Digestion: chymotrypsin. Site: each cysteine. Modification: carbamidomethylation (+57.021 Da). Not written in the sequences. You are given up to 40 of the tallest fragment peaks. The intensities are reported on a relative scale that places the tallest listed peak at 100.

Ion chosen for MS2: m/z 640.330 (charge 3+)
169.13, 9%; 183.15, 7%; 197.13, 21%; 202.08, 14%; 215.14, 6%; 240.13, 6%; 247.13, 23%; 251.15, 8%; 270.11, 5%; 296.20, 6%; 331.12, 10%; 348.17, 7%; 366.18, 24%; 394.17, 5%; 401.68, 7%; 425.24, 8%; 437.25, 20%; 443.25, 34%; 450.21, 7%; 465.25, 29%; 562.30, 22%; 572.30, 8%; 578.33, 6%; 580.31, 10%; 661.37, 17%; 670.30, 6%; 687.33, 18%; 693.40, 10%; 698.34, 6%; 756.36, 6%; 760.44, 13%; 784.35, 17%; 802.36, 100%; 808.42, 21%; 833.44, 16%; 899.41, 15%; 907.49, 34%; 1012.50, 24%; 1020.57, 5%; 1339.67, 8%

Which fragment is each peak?
802.36 b7; 907.49 y8; 443.25 y4; 465.25 internal VDIH; 1012.50 b9; 366.18 internal DIH; 247.13 y2; 562.30 y5-H2O; 808.42 y7; 197.13 internal PV; 687.33 b6; 784.35 b7-H2O; 899.41 b8; 202.08 b2; 580.31 y5; 693.40 y6; 331.12 b3; 169.13 internal PV-CO; 425.24 y4-H2O; 251.15 internal IH; 1339.67 b12; 572.30 b5; 401.68 b7^2; 450.21 b8^2; 296.20 internal PVV; 670.30 b6-NH3; 1020.57 y9

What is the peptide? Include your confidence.
- SNEKLDDPLVDIHPVVE (confidence 0.99)

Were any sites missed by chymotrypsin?
Missed after L5 and L9; count 2.

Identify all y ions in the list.
y2, y4, y5, y6, y7, y8 and y9.

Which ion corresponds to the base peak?
What appears at m/z 802.36 is b7, namely the first 7 residues (SNEKLDD), charge 1+.

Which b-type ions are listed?
b2, b3, b5, b6, b7, b8, b9 and b12.